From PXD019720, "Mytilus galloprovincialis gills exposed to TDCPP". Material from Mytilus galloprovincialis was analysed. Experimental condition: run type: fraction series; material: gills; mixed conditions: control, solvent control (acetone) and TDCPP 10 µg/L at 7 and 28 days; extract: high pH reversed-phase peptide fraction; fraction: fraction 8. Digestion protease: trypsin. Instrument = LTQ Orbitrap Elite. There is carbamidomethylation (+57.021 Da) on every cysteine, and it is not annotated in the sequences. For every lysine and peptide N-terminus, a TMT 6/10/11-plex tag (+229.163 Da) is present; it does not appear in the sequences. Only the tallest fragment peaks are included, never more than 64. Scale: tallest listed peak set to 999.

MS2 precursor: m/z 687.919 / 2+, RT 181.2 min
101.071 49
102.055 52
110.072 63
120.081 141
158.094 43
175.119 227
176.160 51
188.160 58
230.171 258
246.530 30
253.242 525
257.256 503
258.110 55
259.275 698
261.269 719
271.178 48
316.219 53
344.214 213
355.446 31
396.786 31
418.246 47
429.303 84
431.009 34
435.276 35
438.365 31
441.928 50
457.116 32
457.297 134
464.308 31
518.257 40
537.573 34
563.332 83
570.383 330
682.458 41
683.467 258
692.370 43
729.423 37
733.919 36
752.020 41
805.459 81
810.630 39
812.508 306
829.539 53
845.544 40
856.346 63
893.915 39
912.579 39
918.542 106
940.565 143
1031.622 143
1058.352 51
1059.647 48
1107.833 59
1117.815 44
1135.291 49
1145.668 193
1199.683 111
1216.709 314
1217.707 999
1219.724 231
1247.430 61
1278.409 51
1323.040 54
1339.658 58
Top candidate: NILLEQFLR (confident, 99%)
Calculated mass: 1373.8234 Da; Share of listed intensity explained: 34%; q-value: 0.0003; Precursor neutral mass: 1373.823 Da
Marked peaks: [(101.071, "Imm-Q"), (102.055, "Imm-E"), (120.081, "Imm-F"), (158.094, "y1-NH3+"), (175.119, "y1+"), (230.171, "cleaved tag"), (271.178, "y2-NH3+"), (316.219, "a1+"), (344.214, "b1+"), (418.246, "y3-NH3+"), (429.303, "a2+"), (435.276, "y3+"), (457.297, "b2+"), (563.332, "y4+"), (570.383, "b3+"), (683.467, "b4+"), (692.370, "y5+"), (805.459, "y6+"), (812.508, "b5+"), (912.579, "a6+"), (918.542, "y7+"), (940.565, "b6+"), (1031.622, "y8+")]